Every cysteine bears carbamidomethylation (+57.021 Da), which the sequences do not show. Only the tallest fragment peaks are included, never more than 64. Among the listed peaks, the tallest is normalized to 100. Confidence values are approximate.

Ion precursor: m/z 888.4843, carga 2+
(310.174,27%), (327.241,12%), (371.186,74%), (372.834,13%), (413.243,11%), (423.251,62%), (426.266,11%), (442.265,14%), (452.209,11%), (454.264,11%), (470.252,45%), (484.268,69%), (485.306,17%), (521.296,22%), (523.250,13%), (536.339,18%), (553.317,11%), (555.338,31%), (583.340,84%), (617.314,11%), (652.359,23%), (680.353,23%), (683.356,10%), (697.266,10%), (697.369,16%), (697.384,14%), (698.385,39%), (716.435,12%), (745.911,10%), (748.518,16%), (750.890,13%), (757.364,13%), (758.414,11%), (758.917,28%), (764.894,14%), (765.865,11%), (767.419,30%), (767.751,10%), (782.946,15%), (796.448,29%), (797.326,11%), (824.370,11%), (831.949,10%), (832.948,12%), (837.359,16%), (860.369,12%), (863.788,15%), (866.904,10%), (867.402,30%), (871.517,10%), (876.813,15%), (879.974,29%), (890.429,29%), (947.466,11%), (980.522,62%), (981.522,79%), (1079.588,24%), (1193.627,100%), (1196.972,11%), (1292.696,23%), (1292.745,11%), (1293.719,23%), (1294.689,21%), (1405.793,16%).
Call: LEQLVNVTDDLLLYK
Conf.: likely, 65%
Competing matches: LEQLVNVTDDLLIYK [unlikely, 35%]
Mass alone cannot separate the I and L versions.
Measured neutral mass: 1774.954 Da
Fragment matches (first sequence): y2 (310.174) | b3 (371.186) | y3 (423.251) | internal-LVNV (426.266) | b4 (484.268) | y4 (536.339) | b5 (583.340) | b6-NH3 (680.353) | b6 (697.384) | y13-H2O 2+ (758.414) | y13-NH3 2+ (758.917) | y13 2+ (767.419) | b7 (796.448) | y14 2+ (831.949) | parent-NH3 2+ (879.974) | y8 (980.522) | y9 (1079.588) | y10 (1193.627) | y11 (1292.696) | y12 (1405.793)

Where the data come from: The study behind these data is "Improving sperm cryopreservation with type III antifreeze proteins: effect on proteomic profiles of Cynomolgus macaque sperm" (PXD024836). Experimental condition: organism: Macaca fascicularis; material: sperm. The peptides result from digestion with trypsin. The peptides were measured on timsTOF Pro.